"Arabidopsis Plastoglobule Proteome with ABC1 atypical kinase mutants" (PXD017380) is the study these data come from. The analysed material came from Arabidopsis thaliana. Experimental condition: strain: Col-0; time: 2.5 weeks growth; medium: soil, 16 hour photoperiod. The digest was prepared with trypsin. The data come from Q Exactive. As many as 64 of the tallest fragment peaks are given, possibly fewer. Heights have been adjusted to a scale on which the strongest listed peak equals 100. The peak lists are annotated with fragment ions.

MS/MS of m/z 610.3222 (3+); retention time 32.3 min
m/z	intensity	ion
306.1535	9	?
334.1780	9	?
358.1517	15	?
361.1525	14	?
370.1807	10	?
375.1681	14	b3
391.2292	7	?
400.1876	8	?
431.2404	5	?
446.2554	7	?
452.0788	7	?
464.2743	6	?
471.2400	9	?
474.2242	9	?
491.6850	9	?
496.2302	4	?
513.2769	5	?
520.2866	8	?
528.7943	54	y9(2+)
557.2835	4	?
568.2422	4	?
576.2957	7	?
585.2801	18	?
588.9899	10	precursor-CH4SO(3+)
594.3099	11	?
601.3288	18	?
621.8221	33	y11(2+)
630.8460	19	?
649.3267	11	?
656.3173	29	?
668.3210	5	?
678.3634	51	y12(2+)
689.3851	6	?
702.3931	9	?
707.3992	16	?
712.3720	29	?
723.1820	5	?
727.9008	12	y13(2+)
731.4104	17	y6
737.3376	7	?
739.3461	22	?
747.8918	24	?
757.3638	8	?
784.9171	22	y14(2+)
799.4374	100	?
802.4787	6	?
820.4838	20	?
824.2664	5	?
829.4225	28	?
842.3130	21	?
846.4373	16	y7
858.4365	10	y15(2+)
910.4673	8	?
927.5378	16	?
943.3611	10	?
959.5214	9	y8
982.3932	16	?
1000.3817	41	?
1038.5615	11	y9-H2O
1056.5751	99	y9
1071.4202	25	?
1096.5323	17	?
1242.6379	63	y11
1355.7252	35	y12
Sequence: IM(ox)NVLGEPIDERGEIK (confidence 0.99)
Formula: C78H133N21O27S; Theoretical neutral mass: 1827.9400 Da; Mass error: +2.6 ppm; Explained intensity: 39%; Bonds covered: 9 of 15; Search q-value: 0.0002; Order not shown by the fragments: G6-E7, E11-K16